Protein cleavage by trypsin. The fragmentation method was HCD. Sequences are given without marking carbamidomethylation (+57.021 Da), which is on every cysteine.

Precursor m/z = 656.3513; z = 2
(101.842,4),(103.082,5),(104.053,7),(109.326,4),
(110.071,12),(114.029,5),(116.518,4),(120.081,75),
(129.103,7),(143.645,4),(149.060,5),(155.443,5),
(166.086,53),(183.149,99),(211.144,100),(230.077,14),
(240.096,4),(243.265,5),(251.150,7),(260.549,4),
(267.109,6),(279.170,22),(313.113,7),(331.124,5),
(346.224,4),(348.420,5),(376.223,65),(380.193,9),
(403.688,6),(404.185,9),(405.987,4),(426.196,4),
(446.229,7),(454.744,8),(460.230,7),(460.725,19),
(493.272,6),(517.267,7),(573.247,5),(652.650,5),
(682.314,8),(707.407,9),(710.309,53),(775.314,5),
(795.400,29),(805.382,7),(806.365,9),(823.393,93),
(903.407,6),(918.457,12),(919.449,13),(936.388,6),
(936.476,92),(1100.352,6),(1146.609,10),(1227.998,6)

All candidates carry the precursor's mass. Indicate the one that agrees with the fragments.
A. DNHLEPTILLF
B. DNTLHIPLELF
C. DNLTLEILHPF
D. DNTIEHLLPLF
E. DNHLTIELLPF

D (DNTIEHLLPLF). Compare the matched b and y ions: 7 for A, 6 for B, 3 for C, 11 for D and 6 for E.

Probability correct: 99%
Annotated peaks: 166.086 = y1 | 279.170 = y2 | 376.223 = y3 | 230.077 = b2 | 331.124 = b3 | 573.247 = b5 | 710.309 = b6 | 823.393 = b7 | 936.476 = b8 | 517.267 = b9++ | 1146.609 = b10 | 313.113 = b3-H2O | 426.196 = b4-H2O | 805.382 = b7-H2O | 806.365 = b7-NH3 | 403.688 = b7-NH3++ | 919.449 = b8-NH3 | 460.230 = b8-NH3++ | 682.314 = a6 | 795.400 = a7 | 183.149 = internal LP-CO | 211.144 = internal LP | 251.150 = internal HL | 267.109 = internal EH | 380.193 = internal IEH | 493.272 = internal IEHL | 110.071 = imm. H | 120.081 = imm. F